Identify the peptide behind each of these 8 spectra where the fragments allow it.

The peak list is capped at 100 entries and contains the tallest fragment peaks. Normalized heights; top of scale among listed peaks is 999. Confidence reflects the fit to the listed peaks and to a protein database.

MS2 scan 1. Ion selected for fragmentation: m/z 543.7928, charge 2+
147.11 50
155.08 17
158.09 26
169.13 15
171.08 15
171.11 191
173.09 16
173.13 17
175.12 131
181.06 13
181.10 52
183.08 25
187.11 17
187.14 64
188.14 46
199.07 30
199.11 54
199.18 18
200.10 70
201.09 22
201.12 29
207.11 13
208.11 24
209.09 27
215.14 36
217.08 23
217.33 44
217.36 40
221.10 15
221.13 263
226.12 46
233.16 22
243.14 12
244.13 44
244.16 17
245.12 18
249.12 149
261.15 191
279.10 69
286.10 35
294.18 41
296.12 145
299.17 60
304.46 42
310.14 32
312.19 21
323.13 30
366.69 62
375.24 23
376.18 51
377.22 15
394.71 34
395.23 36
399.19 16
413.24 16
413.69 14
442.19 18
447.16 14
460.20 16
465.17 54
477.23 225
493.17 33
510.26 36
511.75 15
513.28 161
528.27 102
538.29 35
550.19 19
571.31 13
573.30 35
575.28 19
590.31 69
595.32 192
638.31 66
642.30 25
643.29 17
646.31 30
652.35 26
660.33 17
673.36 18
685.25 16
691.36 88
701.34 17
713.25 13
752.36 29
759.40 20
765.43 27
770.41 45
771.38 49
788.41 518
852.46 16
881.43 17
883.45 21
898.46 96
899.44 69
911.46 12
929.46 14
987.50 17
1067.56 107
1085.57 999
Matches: {"VAQPTITDNK": "99%"}
Precursor mass error: -0.6 ppm
Intensity explained: 33%
Interpreted peaks:
y7	788.41
y4	477.23
b2	171.11
y2	261.15
internal PTITD	528.27
y8-H2O	898.46
y6	691.36
y5	590.31
y8-NH3	899.44
b3	299.17
y3	376.18
y1	147.11
y7-NH3	771.38
y7-H2O	770.41
y2-NH3	244.13
internal PTI-H2O	294.18
y7 2+	394.71
internal PTITDN	642.30
internal PTI	312.19
y6-H2O	673.36
y9	987.50
y4-NH3	460.20
y2-H2O	243.14

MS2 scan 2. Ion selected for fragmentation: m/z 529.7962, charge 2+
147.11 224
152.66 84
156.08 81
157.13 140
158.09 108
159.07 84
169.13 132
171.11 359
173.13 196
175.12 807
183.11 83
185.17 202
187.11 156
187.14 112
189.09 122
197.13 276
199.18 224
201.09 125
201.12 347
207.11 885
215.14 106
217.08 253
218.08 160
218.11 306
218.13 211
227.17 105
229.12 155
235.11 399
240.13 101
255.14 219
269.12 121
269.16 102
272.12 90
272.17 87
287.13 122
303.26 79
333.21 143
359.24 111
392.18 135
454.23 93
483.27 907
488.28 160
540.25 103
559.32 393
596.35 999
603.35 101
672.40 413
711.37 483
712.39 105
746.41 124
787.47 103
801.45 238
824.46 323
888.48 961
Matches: {"AVSELAEALR": "99%"}
Precursor mass error: +1.0 ppm
Intensity explained: 28%
Interpreted peaks:
y8	888.48
y1	175.12
y6	672.40
y5	559.32
b2	171.11
y7	801.45
y4	488.28
y3	359.24
y1-NH3	158.09
b3-H2O	240.13
internal AEA	272.12

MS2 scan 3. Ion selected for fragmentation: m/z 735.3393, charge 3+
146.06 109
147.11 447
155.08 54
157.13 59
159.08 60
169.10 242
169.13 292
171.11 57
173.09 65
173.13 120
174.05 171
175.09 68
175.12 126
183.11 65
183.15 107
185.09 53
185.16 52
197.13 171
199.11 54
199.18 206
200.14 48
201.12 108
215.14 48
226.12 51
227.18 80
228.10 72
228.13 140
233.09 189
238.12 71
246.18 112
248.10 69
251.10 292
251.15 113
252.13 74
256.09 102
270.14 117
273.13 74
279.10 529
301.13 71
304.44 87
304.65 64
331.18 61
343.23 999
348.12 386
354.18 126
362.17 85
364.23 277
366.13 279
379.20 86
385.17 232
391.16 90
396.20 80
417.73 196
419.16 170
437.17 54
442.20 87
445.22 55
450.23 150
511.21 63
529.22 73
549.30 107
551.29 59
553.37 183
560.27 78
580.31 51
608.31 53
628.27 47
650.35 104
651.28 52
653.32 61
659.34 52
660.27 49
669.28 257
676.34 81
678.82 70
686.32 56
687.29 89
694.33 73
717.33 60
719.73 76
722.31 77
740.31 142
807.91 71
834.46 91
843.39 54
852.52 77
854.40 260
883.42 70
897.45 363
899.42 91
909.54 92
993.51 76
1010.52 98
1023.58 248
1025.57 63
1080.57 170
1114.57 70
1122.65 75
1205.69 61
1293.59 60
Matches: unknown

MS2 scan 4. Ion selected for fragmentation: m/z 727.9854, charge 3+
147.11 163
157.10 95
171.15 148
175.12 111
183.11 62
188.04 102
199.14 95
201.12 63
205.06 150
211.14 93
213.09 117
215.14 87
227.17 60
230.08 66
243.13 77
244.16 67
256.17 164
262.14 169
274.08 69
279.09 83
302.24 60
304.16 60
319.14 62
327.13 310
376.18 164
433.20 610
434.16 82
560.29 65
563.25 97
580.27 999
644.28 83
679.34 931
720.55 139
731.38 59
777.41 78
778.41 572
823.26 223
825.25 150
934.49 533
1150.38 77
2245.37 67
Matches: {"DM[+15.9949]EYC[+71.0371]ATLDGFAVVFNDGK": "90%"}
Interpreted peaks:
y5	580.27
y6	679.34
y4	433.20
y7	778.41
y1	147.11
internal VV-CO	171.15
y5-NH3	563.25
internal VV	199.14
internal TL	215.14
internal ND	230.08

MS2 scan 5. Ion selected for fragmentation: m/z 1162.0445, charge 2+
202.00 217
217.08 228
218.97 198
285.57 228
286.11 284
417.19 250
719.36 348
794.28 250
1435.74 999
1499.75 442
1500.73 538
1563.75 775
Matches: {"LSSEVEDPPPYLM[+15.9949]M[+15.9949]DELLGR": "60%"}
Interpreted peaks:
y13	1563.75
b4	417.19

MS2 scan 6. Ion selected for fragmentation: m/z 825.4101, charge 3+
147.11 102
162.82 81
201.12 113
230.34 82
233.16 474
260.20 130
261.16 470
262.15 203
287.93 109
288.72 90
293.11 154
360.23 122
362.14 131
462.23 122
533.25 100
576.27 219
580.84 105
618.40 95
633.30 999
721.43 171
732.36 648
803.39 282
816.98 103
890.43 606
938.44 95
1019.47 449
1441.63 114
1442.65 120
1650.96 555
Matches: no reliable match

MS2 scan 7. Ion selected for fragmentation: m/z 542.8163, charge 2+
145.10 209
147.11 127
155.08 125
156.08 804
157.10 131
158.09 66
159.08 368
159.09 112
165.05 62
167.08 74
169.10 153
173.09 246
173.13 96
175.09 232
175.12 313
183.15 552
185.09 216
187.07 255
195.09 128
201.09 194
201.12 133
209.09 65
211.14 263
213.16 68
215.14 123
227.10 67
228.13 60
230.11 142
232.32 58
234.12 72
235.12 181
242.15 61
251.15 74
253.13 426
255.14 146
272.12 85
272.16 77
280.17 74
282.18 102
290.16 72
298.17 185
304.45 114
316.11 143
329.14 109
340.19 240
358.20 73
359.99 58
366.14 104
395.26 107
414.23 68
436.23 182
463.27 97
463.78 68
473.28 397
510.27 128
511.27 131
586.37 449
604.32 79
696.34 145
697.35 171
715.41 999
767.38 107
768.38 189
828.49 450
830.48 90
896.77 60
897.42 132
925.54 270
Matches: unidentified

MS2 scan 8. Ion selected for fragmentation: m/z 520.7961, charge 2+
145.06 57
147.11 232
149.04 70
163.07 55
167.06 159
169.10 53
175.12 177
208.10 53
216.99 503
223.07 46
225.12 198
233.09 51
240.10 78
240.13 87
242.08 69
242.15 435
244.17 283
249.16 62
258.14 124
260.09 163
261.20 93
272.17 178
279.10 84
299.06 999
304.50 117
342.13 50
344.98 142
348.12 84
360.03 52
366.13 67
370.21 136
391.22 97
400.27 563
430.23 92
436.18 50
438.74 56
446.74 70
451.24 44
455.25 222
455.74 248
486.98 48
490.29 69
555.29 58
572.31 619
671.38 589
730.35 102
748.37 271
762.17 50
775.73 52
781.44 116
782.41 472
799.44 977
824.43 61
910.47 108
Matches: no confident match

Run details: The biological source of the sample is Homo sapiens. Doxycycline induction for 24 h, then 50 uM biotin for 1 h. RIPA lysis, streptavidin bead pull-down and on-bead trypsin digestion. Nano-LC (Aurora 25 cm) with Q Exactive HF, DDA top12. Digestion of the proteins employed trypsin. The instrument in this experiment was Q Exactive HF. Where isotope peaks gave a fragment's charge, it was converted to its singly charged m/z.